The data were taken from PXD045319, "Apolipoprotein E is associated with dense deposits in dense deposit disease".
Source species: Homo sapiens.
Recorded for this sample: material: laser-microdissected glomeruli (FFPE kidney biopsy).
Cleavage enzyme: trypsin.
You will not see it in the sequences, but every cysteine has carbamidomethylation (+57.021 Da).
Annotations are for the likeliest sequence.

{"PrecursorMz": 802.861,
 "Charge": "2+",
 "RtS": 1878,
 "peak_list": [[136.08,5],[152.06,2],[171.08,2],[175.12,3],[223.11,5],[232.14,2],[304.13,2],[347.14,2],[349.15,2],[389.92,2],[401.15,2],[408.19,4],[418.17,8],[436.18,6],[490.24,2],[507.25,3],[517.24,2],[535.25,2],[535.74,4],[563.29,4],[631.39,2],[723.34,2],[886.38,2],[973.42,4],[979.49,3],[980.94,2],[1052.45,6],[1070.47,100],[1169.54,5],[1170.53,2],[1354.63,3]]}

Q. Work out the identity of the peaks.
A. y1 (175.12), y2 (232.14), y5 (563.29), y6 (723.34), y7 (886.38), y8 (973.42), y9 (1070.47), y9++ (535.74), y10 (1169.54), y13 (1354.63), b5 (436.18), b6 (535.25), y9-H2O (1052.45), b4-H2O (347.14), b5-H2O (418.17), b6-H2O (517.24), a2 (223.11), a5 (408.19), internal YGGA (349.15), imm Y (136.08)

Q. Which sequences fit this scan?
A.
#1 SYGGAVPSYCPAYGR (0.99)

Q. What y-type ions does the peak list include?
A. y1, y2, y5, y6, y7, y8, y9, y10 and y13.

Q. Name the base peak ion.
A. The peak at m/z 1070.47 is the ion y9, which here means the last 9 residues (PSYCPAYGR), charge 1+.

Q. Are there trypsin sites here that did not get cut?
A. Missed cleavages: none.

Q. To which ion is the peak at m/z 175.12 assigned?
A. The peak at m/z 175.12 is assigned to y1, which represents the last residue (R), charge 1+.